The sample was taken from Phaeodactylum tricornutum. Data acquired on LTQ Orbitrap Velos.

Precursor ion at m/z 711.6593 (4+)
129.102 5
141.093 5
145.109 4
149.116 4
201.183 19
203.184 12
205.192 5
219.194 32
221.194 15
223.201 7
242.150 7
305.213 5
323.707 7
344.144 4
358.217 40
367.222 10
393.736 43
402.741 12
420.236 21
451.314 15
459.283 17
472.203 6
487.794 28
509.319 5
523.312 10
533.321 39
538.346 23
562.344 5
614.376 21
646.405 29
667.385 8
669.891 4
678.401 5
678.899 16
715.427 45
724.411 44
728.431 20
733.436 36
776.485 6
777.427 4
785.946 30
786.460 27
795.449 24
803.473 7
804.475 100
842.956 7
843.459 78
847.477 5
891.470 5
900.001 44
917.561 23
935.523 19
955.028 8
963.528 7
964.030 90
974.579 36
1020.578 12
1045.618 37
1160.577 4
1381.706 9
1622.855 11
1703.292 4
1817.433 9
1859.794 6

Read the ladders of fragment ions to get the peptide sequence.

Taking the precursor at m/z 711.6593 with its charge of 4+, we get a neutral mass of 2842.608 Da.

y fragments, read from the C-terminus, starting with one water and one proton (19.018):
y1 451.314: +432.296 = K(+304.21)
y2 538.346: +87.032 = S
y3 667.385: +129.039 = E
y4 724.411: +57.026 = G
y5 795.449: +71.038 = A
Delta mass, final y ion to intact peptide (MH+): 2048.17 = a stretch that the mass alone does not identify

b series, read from the N-terminus, beginning at a proton (1.007):
b1 420.236: +419.229 = D with the terminal +304.21
b2 533.321: +113.085 = L/I
b3 646.405: +113.084 = L/I
b4 733.436: +87.031 = S
b5 804.475: +71.039 = A
b6 917.561: +113.086 = L/I
b7 974.579: +57.018 = G
b8 1045.618: +71.039 = A

Given the precursor mass, the b ion at 1045.618 and the y ion at 795.449 break bonds that are 1003.56 apart: a stretch that the mass alone does not identify

Combined: (+304.21)-DLLSALGA(1003.56 Da)AGESK(+304.21). These steps give only the mass of each gap. Mass does not tell L from I, so L stands for either.

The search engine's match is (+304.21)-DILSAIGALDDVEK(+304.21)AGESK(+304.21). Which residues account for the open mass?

LDDVEK(+304.21) accounts for the 1003.56 gap (calc. 1003.549).
Its calculated mass is 2842.606 Da, and the precursor gives 2842.608.

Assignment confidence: 99%
Fragment ions:
y1 +K(+304.21) 451.314
y2 +S 538.346
y3 +E 667.385
y4 +G 724.411
y5 +A 795.449
y6 2+ +K(+304.21) 614.376
y7 2+ +E 678.899
y8 2+ +V 728.431
y9 2+ +D 785.946
y10 2+ +D 843.459
y11 2+ +L 900.001
y12 2+ +A 935.523
y13 2+ +G 964.030
y14 2+ +I 1020.578
b1 +(+304.21)-D 420.236
b2 +I 533.321
b3 +L 646.405
b4 +S 733.436
b5 +A 804.475
b6 +I 917.561
b7 +G 974.579
b8 +A 1045.618
y7-H2O 2+ 669.891
y13-H2O 2+ 955.028
b4-H2O 715.427
b5-H2O 786.460
a5 776.485
int. AIG 242.150
int. LDD 344.144
int. EK(+304.21) 562.344
whole tag 305.213